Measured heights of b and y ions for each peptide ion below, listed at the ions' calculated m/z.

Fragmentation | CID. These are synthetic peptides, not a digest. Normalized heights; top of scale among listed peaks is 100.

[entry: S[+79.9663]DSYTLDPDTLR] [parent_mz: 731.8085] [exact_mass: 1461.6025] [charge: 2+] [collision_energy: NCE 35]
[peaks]
1288.50, 3.0 b11
1180.58, 2.0 y10
1093.55, 11.0 y9
1074.37, 2.0 b9
930.49, 43.0 y8
862.29, 31.0 b7
829.44, 31.0 y7
747.26, 6.0 b6
716.36, 86.0 y6
648.31, 2.0 y11^2
634.18, 23.0 b5
601.33, 100.0 y5
590.80, 4.0 y10^2
547.28, 7.0 y9^2
533.13, 4.0 b4
504.28, 3.0 y4
465.75, 3.0 y8^2
415.22, 3.0 y7^2
389.25, 8.0 y3
370.06, 8.0 b3
358.68, 3.0 y6^2
288.20, 2.0 y2
283.03, 8.0 b2

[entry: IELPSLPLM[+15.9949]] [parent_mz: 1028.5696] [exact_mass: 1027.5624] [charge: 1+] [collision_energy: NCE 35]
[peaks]
863.52, 19.0 b8
786.44, 60.0 y7
750.44, 4.0 b7
673.36, 100.0 y6
653.39, 80.0 b6
540.30, 13.0 b5
489.27, 11.0 y4
453.27, 2.0 b4
376.19, 89.0 y3
356.22, 2.0 b3

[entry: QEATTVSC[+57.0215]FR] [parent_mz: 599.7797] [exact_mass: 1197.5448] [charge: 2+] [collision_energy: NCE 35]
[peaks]
1024.44, 2.0 b9
941.45, 20.0 y8
870.41, 15.0 y7
769.37, 38.0 y6
717.34, 1.0 b7
668.32, 36.0 y5
630.31, 6.0 b6
569.25, 100.0 y4
535.75, 1.0 y9^2
531.24, 4.0 b5
482.22, 15.0 y3
471.23, 3.0 y8^2
435.71, 3.0 y7^2
430.19, 4.0 b4
385.19, 2.0 y6^2
329.15, 4.0 b3
322.19, 6.0 y2
258.11, 6.0 b2
175.12, 1.0 y1

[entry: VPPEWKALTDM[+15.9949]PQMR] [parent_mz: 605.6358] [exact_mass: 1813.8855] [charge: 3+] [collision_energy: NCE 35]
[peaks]
894.38, 1.1 y7
858.42, 5.5 y14^2
809.89, 100.0 y13^2
808.44, 1.1 b7
793.33, 2.2 y6
761.36, 2.2 y12^2
696.84, 3.3 y11^2
678.31, 5.5 y5
569.30, 3.3 b10^2
531.27, 4.4 y4
197.13, 4.4 b2

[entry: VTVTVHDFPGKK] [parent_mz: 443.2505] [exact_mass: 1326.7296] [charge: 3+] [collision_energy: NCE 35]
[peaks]
691.38, 2.0 y6
614.84, 33.0 y11^2
591.32, 5.0 b11^2
576.35, 3.0 y5
564.31, 100.0 y10^2
527.27, 1.0 b10^2
514.78, 21.0 y9^2
464.26, 4.0 y8^2
429.28, 6.0 y4
414.72, 3.0 y7^2
401.24, 2.0 b4
376.70, 3.0 b7^2
288.68, 2.0 y5^2
201.12, 11.0 b2
147.11, 2.0 y1

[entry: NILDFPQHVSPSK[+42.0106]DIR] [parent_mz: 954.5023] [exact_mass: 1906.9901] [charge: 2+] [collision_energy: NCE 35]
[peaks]
1733.89, 4.0 b15
1680.87, 2.0 y14
1620.80, 36.0 b14
1567.79, 8.0 y13
1505.77, 3.0 b13
1452.76, 11.0 y12
1335.67, 1.0 b12
1305.69, 90.0 y11
1248.64, 2.0 b11
1208.64, 6.0 y10
1151.58, 23.0 b10
1080.58, 29.0 y9
1064.55, 50.0 b9
965.48, 11.0 b8
943.52, 35.0 y8
897.48, 6.0 y15^2
867.45, 2.0 b15^2
844.45, 100.0 y7
840.94, 17.0 y14^2
828.43, 3.0 b7
784.40, 10.0 y13^2
757.42, 34.0 y6
753.39, 3.0 b13^2
726.88, 71.0 y12^2
700.37, 1.0 b6
668.34, 2.0 b12^2
660.37, 4.0 y5
653.35, 25.0 y11^2
624.82, 5.0 b11^2
604.82, 2.0 y10^2
603.31, 5.0 b5
576.30, 2.0 b10^2
573.34, 2.0 y4
540.79, 7.0 y9^2
532.78, 1.0 b9^2
472.26, 1.0 y8^2
456.25, 6.0 b4
403.23, 3.0 y3
341.22, 2.0 b3
288.20, 16.0 y2

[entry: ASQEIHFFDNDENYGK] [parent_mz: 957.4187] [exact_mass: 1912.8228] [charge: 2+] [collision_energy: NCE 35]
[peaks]
1767.72, 3.0 b15
1710.70, 12.0 b14
1627.70, 4.0 y13
1547.64, 11.0 b13
1498.66, 16.0 y12
1433.60, 16.0 b12
1385.58, 100.0 y11
1304.55, 29.0 b11
1248.52, 92.0 y10
1189.53, 7.0 b10
1101.45, 83.0 y9
1075.48, 53.0 b9
960.46, 2.0 b8
921.90, 11.0 y15^2
884.37, 4.0 b15^2
878.38, 11.0 y14^2
855.86, 10.0 b14^2
839.35, 67.0 y7
814.35, 34.0 y13^2
813.39, 54.0 b7
774.32, 4.0 b13^2
749.83, 7.0 y12^2
725.31, 8.0 y6
717.30, 4.0 b12^2
693.29, 9.0 y11^2
666.32, 43.0 b6
610.28, 32.0 y5
595.27, 2.0 b10^2
529.26, 11.0 b5
481.24, 13.0 y4
416.18, 14.0 b4
367.20, 11.0 y3

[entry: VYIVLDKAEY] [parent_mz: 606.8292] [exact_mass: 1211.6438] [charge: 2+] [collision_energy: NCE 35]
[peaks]
1031.58, 100.0 b9
950.52, 40.0 y8
902.53, 23.0 b8
837.44, 38.0 y7
831.50, 5.0 b7
738.37, 34.0 y6
703.40, 6.0 b6
625.28, 27.0 y5
588.38, 21.0 b5
557.29, 2.0 y9^2
516.29, 20.0 b9^2
510.26, 5.0 y4
475.29, 23.0 b4
451.77, 2.0 b8^2
382.16, 1.0 y3
376.22, 21.0 b3
311.12, 4.0 y2
263.14, 25.0 b2
182.08, 16.0 y1